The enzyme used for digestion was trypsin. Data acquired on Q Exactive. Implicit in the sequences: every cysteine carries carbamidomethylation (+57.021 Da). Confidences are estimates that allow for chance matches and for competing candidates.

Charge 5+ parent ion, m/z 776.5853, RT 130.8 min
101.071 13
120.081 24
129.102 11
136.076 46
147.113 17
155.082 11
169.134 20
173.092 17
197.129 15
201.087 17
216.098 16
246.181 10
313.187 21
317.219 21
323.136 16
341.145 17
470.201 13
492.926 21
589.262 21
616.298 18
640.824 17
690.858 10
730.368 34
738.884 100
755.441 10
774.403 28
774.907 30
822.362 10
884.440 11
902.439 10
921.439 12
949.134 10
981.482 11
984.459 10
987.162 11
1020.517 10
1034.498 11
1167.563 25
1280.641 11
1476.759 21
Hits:
1. EAASFTSQVIIM[Oxidation]NHPGQIGNGYAPVLDCHTSHIAVK	85%
Explained peaks: 101.071 -> imm(Q) | 120.081 -> imm(F) | 129.102 -> y1-H2O | 136.076 -> imm(Y) | 147.113 -> y1 | 155.082 -> internal PG | 169.134 -> internal PV-CO | 173.092 -> a2 | 197.129 -> internal PV | 201.087 -> b2 | 216.098 -> internal SQ | 246.181 -> y2 | 317.219 -> y3 | 341.145 -> b4-H2O | 492.926 -> y13 3+ | 589.262 -> b6-H2O | 640.824 -> y11 2+ | 730.368 -> y13-NH3 2+ | 738.884 -> y13 2+ | 755.441 -> y7 | 774.403 -> y14 2+ | 774.907 -> y14 2+ 13C | 822.362 -> b8 | 884.440 -> y16 2+ | 921.439 -> b9 | 949.134 -> y26 3+ | 1167.563 -> y10 | 1280.641 -> y11 | 1476.759 -> y13